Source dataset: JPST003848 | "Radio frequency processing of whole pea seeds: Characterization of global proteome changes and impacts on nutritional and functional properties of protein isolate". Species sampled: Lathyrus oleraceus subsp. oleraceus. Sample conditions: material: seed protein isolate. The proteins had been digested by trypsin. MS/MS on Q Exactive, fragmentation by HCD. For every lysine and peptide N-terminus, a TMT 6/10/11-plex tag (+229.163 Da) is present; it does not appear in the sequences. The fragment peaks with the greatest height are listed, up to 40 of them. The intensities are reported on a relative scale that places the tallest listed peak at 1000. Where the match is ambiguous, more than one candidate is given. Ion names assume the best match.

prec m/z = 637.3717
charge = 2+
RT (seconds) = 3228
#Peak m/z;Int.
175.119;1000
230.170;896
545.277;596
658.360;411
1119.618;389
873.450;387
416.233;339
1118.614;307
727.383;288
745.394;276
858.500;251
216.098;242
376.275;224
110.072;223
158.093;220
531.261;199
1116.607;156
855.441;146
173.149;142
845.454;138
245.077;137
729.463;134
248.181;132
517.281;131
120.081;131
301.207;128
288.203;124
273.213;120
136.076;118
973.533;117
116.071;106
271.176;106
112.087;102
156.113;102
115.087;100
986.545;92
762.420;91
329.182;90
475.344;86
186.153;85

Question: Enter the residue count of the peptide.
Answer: It contains 9 residues.

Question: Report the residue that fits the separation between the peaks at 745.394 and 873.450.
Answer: For a gap of 128.056, the match is glutamine (Q), with residue mass 128.059.

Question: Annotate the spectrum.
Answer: 175.119 (y1), 288.203 (y2), 729.463 (y6), 858.500 (y7), 973.533 (y8), 301.207 (b1), 416.233 (b2), 545.277 (b3), 658.360 (b4), 745.394 (b5), 873.450 (b6), 986.545 (b7), 158.093 (y1-17), 271.176 (y2-17), 727.383 (b5-18), 855.441 (b6-18), 273.213 (a1), 517.281 (a3), 845.454 (a6), 216.098 (int(SQ)), 245.077 (int(DE)), 329.182 (int(ISQ)), 112.087 (imm(R-17)), 230.170 (whole tag)

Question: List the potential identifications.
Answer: ADEISQIIR
Estimated confidence: secure

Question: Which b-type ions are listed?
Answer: b1, b2, b3, b4, b5, b6 and b7.

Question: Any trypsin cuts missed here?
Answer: None present.

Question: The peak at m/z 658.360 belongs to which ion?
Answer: At m/z 658.360: b4, corresponding to the first 4 residues (ADEI), charge 1+.